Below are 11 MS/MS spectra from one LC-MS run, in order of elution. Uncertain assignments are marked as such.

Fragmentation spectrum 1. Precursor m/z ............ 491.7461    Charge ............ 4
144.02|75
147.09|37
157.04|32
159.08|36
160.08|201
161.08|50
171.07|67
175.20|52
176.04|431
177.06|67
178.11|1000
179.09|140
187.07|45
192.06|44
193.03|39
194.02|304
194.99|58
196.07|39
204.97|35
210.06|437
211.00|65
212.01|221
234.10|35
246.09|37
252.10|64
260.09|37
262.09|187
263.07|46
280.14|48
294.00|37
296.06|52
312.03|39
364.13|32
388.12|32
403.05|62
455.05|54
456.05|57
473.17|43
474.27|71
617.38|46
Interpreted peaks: nothing assigned
Peptide candidates: no confident match

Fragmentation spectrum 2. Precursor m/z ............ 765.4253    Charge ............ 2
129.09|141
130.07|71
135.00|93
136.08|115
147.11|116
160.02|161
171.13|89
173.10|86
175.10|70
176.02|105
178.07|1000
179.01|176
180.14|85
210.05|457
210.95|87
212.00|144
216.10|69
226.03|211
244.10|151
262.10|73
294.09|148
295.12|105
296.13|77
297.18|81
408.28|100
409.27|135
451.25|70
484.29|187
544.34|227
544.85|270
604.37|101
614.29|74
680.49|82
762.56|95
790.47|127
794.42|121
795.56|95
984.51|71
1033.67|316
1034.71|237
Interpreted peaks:
1033.67	y11
1034.71	y11 iso1
226.03	b3
244.10	y2
129.09	y1-H2O
147.11	y1
297.18	b4
451.25	y4-NH3
Peptide candidates:
1) APGASIPVAGLGASHPK | 90%
Theoretical neutral mass: 1528.8362 Da; Order not fixed by the main ion series: A1-G3, S5-I6, P7-H15

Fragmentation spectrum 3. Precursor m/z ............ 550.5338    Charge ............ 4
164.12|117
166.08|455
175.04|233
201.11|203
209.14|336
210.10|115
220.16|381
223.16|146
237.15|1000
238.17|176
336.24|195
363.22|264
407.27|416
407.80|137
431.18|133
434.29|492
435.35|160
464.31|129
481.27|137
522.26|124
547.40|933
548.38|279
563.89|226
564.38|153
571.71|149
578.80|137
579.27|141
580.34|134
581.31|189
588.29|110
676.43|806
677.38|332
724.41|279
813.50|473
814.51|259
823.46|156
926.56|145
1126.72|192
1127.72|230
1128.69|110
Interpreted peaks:
237.15	b2
547.40	y5
676.43	y6
434.29	y4
813.50	y7
407.27	y7^2+
209.14	a2
677.38	y6 iso1
548.38	y5 iso1
363.22	y3
814.51	y7 iso1
175.04	y1
563.89	y10^2+
336.24	b3
1126.72	y10
435.35	y4 iso1
823.46	b7
926.56	y8
579.27	y15^3+
Peptide candidates:
1) VHVEDENHISLLHELASTR | 99%
Theoretical neutral mass: 2198.1080 Da; Order not fixed by the main ion series: V1-H2, D5-N7, H8-I9, S10-L11, S17-T18

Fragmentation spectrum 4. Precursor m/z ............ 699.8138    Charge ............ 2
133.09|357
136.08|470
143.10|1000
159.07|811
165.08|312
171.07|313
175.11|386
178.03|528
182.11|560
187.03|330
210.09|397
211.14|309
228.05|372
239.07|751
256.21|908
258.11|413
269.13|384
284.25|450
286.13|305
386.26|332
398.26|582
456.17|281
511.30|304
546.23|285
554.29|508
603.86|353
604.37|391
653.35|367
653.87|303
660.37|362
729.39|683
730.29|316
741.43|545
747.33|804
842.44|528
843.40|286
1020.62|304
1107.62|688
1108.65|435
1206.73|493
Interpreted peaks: nothing assigned
Peptide candidates: no peptide assigned

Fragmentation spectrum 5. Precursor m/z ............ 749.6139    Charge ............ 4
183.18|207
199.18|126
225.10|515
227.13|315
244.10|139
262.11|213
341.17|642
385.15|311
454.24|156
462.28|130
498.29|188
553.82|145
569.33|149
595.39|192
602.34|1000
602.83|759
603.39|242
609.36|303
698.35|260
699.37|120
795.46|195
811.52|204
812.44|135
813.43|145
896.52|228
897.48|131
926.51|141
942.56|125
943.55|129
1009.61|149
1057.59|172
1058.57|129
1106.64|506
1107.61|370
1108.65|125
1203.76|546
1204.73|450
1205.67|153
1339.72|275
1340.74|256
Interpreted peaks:
602.34	y11^2+
1203.76	y11
225.10	b2
1106.64	y10
1204.73	y11 iso1
1107.61	y10 iso1
385.15	b3
609.36	y5
1339.72	b12
698.35	b6
1340.74	b12 iso1
896.52	y8
262.11	y2
811.52	b7
795.46	y7
498.29	b4
569.33	b5
1009.61	y9
553.82	y10^2+
926.51	b8
812.44	b7 iso1
897.48	y8 iso1
462.28	y4
699.37	b6 iso1
Peptide candidates:
1) SHC[Carbamidomethyl]IAEIDKDAVPENLPPLTADFAEDK | 99%
Theoretical neutral mass: 2994.4281 Da; Order not fixed by the main ion series: S1-H2, K9-V12, P13-L16, A21-D22, A24-E25, D26-K27

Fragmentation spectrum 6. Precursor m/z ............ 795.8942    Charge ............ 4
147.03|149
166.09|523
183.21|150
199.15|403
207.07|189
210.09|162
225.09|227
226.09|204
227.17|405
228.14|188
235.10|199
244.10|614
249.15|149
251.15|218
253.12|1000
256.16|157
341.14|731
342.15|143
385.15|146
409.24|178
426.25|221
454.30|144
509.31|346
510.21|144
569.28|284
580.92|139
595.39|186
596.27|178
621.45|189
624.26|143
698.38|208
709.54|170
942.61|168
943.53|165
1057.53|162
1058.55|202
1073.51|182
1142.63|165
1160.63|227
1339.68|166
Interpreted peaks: nothing assigned
Peptide candidates: unassigned

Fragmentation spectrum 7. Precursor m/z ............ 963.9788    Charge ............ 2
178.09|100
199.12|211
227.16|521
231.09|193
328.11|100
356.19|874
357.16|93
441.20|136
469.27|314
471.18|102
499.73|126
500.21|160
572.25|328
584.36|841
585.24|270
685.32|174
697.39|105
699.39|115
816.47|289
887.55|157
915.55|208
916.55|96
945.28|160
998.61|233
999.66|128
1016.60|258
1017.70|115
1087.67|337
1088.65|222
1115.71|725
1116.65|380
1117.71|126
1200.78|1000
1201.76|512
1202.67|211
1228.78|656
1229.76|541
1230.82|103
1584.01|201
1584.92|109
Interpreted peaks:
584.36	y5-H2O
1115.71	b10
1228.78	b11
1229.76	b11 iso1
1116.65	b10 iso1
572.25	b5
816.47	b7
585.24	y5-H2O iso1
1016.60	b9
998.61	b9-H2O
915.55	b8
1584.01	b14
231.09	y2
685.32	b6
887.55	a8
1017.70	b9 iso1
699.39	y6
1584.92	b14 iso1
328.11	b3
916.55	b8 iso1
Peptide candidates:
1) RGNEDIMVTVIPEEIDP | 98%
Theoretical neutral mass: 1925.9404 Da; Order not fixed by the main ion series: R1-N3, E4-D5, P12-E14, D16-P17

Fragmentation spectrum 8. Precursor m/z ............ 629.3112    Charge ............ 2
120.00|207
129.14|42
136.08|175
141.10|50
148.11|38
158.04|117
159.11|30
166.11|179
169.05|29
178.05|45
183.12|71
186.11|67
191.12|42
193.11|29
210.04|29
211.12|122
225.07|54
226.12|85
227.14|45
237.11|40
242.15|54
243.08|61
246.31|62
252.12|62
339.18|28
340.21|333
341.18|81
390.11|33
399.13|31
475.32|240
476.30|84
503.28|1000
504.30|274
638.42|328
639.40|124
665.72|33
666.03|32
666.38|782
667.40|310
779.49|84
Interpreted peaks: nothing assigned
Peptide candidates: no peptide assigned

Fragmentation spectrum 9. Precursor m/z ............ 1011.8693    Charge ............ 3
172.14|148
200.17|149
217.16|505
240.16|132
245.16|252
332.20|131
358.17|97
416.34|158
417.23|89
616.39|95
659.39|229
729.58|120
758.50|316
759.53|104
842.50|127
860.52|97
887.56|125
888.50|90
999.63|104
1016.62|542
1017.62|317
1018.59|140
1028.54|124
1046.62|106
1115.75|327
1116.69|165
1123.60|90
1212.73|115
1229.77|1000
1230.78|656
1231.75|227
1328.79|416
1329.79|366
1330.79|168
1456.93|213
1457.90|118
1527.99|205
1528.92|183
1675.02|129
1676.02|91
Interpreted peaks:
1229.77	y12
1230.78	y12 iso1
1016.62	y10
217.16	a2
1328.79	y13
1329.79	y13 iso1
1115.75	y11
1017.62	y10 iso1
758.50	y8
245.16	b2
659.39	y7
1456.93	y14
1527.99	y15
1528.92	y15 iso1
1116.69	y11 iso1
416.34	y4
332.20	b3
1675.02	y16
842.50	b8-H2O
887.56	y9
1028.54	b10-H2O
1457.90	y14 iso1
1212.73	y12-NH3
1046.62	b10
999.63	y10-NH3
759.53	y8 iso1
860.52	b8
1676.02	y16 iso1
888.50	y9 iso1
1123.60	y22^2+
Peptide candidates:
1) MLSAEEKASVLSLFAKVNVEEVGGEALGR | 99%
Theoretical neutral mass: 3032.5852 Da; Order not fixed by the main ion series: M1-L2, A4-K7, S9-V10, L11-L13, G23-E25, A26-R29

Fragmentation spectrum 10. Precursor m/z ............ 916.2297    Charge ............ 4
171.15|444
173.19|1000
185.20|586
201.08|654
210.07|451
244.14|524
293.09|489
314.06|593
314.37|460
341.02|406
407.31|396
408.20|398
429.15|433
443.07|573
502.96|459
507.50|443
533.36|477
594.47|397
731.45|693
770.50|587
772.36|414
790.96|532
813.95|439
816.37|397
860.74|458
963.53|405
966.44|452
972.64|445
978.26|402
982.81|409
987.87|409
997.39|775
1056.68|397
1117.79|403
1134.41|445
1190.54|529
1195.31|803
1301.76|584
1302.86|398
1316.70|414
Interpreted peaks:
173.19	a2
201.08	b2
314.06	b3
1301.76	y13 or b23^2+
860.74	y8
987.87	b17^2+
1117.79	y11
Peptide candidates:
1) SLLVEPEGLEKEEIFNFLLC[Carbamidomethyl]PSGAEASESLLLK | 90%
Theoretical neutral mass: 3660.8848 Da; Order not fixed by the main ion series: S1-L2, V4-F17, L18-S22, G23-E25, A26-K33

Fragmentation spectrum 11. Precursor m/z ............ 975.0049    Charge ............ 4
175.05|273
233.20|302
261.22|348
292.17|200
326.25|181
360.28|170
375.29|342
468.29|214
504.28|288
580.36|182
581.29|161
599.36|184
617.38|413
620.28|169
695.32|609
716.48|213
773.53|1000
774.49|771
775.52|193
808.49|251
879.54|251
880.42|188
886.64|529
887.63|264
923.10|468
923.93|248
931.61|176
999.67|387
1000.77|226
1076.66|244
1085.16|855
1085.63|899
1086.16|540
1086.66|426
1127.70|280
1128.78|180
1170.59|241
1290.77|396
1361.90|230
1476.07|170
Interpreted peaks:
773.53	y7
1085.16	y20^2+
886.64	y8
617.38	y5
1290.77	y11
999.67	y9
261.22	b2
375.29	y3
233.20	a2
504.28	y4
1127.70	y10
175.05	y1
887.63	y8 iso1
1361.90	y12
1000.77	y9 iso1
716.48	y6
599.36	y5-H2O
1128.78	y10 iso1
360.28	b3
Peptide candidates:
1) FLVSTSTSPLQEFYGAPPDQAADLAYQLLGVLESLR | 90%
Theoretical neutral mass: 3895.9884 Da; Order not fixed by the main ion series: F1-L2, S4-A16, P17-L24, S34-L35

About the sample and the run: The protease used was trypsin. How were the ions fragmented? By HCD. Expect fragment mass errors of up to 0.5 m/z.